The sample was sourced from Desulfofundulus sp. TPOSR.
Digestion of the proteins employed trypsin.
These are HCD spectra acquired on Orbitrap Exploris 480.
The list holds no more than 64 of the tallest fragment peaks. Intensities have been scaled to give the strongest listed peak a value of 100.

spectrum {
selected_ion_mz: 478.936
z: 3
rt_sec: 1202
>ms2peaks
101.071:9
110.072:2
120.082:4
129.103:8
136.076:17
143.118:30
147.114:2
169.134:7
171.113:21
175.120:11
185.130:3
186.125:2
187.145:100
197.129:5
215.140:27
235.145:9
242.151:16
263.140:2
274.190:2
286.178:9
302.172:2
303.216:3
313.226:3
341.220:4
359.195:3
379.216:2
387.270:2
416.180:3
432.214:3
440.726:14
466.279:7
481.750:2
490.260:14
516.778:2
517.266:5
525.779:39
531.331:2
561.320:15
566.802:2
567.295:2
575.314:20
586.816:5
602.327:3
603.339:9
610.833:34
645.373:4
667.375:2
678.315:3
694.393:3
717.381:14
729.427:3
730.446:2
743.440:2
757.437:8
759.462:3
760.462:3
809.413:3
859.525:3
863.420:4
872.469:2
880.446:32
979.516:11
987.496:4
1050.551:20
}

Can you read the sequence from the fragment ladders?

The precursor sits at m/z 478.936 with charge 3+, so the neutral mass is 1433.786 Da.

y-ion ladder, read starting at the C-terminus, from H2O plus a proton (19.018):
y1 175.120: +156.102 = R
y2 303.216: +128.096 = K
y3 466.279: +163.063 = Y
y4 603.339: +137.060 = H
y5 717.381: +114.042 = N
y6 880.446: +163.065 = Y
y7 979.516: +99.070 = V
y8 1050.551: +71.035 = A
Intact peptide (MH+) less the final y ion: 384.24 = an unread stretch

b series, read from the N-terminus, starting from a proton (1.007):
b2 215.140: +214.133 = a gap, perhaps L/I + T
b3 286.178: +71.038 = A

Across the two ladders, b 286.178 to the complement of y 1050.551: 99.07 = V

Partial sequence: [214.133]AVAVYNHYKR.

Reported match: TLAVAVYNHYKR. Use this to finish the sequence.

TL accounts for the 214.133 gap (calc. 214.132).
Calculated mass 1433.778 Da; observed 1433.786 Da.

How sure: near certain, 99%
Fragment annotation: 110.072 imm. H; 136.076 imm. Y; 143.118 internal AV-CO; 171.113 internal AV; 175.120 y1; 185.130 internal LA; 187.145 a2; 197.129 b2-H2O; 215.140 b2; 235.145 internal VY-CO; 242.151 internal AVA; 263.140 internal VY; 286.178 b3; 302.172 y4++; 303.216 y2; 341.220 internal AVAV; 359.195 y5++; 432.214 y6-NH3++; 440.726 y6++; 466.279 y3; 481.750 y7-NH3++; 490.260 y7++; 517.266 y8-NH3++; 525.779 y8++; 575.314 y9++; 603.339 y4; 610.833 y10++; 667.375 y11++; 717.381 y5; 863.420 y6-NH3; 880.446 y6; 979.516 y7; 1050.551 y8